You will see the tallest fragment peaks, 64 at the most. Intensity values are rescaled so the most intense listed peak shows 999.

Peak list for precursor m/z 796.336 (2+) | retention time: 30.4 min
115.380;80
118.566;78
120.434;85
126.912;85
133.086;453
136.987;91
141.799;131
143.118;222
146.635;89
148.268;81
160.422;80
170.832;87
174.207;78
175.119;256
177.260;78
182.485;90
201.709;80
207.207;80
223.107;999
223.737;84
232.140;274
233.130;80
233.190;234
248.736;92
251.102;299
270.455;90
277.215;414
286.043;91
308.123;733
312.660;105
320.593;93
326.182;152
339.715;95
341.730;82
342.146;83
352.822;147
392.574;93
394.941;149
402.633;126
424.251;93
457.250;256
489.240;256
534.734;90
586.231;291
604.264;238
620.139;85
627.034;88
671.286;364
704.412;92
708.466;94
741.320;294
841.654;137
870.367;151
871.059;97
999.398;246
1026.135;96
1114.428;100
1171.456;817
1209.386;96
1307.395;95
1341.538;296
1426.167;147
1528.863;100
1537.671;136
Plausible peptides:
#1 SYGIGDEEHDQEGR [secure]
Molecular formula: C64H94N20O28
Share of listed intensity explained: 44%
From protein: DNA repair nuclease/redox regulator APEX1 (APEX1, P27695)
Species: Homo sapiens
Observed mass: 1590.657 Da
Order not fixed by the main ion series: S1-Y2, D6-E7, Q11-E12
Peak assignments:
223.107 a2
1171.456 y10
308.123 b3
671.286 y12²⁺
251.102 b2
741.320 y6
586.231 y10²⁺
232.140 y2
175.119 y1
489.240 y4
604.264 y5
870.367 y7
1114.428 y9

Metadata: The sample was taken from Homo sapiens. Which fragmentation method? HCD.